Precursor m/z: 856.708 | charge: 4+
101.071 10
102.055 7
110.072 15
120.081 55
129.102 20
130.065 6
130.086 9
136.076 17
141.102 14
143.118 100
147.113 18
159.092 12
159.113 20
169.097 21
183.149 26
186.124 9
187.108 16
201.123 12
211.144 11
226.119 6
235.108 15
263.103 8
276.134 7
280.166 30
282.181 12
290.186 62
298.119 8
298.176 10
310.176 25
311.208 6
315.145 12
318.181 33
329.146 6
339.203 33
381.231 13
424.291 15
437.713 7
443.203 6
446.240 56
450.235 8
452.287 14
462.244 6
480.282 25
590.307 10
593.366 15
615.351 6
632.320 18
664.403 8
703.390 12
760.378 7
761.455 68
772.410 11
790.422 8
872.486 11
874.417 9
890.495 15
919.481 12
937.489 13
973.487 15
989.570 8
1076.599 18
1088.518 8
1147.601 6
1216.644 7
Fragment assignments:
| m/z | ion |
|---|---|
| 147.113 | y1 |
| 310.176 | y2 |
| 480.282 | y4 |
| 593.366 | y5 |
| 664.403 | y6 |
| 761.455 | y7 |
| 381.231 | y7(2+) |
| 890.495 | y8 |
| 989.570 | y9 |
| 1076.599 | y10 |
| 318.181 | b2 |
| 446.240 | b3 |
| 632.320 | b4 |
| 760.378 | b5 |
| 874.417 | b6 |
| 973.487 | b7 |
| 1088.518 | b8 |
| 129.102 | y1-H2O |
| 130.086 | y1-NH3 |
| 872.486 | y8-H2O |
| 143.118 | a1 |
| 290.186 | a2 |
| 141.102 | int PA-CO |
| 159.113 | int SV-CO |
| 169.097 | int PA |
| 183.149 | int LP-CO |
| 187.108 | int SV |
| 201.123 | int LS |
| 211.144 | int LP |
| 235.108 | int SF |
| 276.134 | int FQ |
| 280.166 | int PLS-H2O |
| 282.181 | int PAL |
| 298.176 | int PLS |
| 315.145 | int QW |
| 329.146 | int NVD |
| 339.203 | int PALG |
| 443.203 | int QWQ |
| 452.287 | int PALGI |
| 462.244 | int PGGLH |
| 590.307 | int PGGLHQ |
| 615.351 | int PALGIY |
| 101.071 | immonium Q |
| 102.055 | immonium E |
| 110.072 | immonium H |
| 120.081 | immonium F |
| 136.076 | immonium Y |
| 159.092 | immonium W |
Putative IDs:
#1 (cam)-IFQWQNVDLPGGLHQLSFPLSVEPALGIYK 75%
Neutral mass: 3422.803 Da

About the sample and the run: The origin of the sample is Rattus norvegicus. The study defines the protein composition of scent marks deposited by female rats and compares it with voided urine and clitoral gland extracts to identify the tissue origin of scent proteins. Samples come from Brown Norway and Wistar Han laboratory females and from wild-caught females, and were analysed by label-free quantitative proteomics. Conditions of this sample: method: nanoLC-MS/MS, data-dependent acquisition, label-free. The proteins were cleaved with trypsin.